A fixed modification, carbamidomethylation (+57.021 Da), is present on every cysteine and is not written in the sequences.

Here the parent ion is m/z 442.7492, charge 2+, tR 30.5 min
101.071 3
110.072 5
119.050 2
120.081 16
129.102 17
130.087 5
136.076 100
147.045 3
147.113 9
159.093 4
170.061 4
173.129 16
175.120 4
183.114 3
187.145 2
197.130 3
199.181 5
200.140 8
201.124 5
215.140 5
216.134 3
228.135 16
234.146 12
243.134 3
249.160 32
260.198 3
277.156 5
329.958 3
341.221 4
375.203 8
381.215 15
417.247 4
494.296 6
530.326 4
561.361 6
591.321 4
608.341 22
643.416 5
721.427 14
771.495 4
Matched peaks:
147.113,y1
234.146,y2
381.215,y3
494.296,y4
608.341,y5
721.427,y6
277.156,b2
129.102,y1-H2O
130.087,y1-NH3
216.134,y2-H2O
591.321,y5-NH3
249.160,a2
200.140,int LN-CO
228.135,int LN
341.221,int LNL
375.203,int NLF
120.081,F immonium
136.076,Y immonium
Best candidate: YLNLFSK
Conf.: 50%
Alternative assignments: YLNIFSK 50%
Leucine and isoleucine cannot be told apart here.
Observed mass: 883.484 Da

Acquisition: Experimental condition: organism: Plasmodium falciparum; strain: NF54; extract: streptavidin pull-down of biotinylated proteins; method: nanoLC-MS/MS Orbitrap Exploris 480 DDA positive mode. Protease for the digest: trypsin. The peptide ions were fragmented by HCD.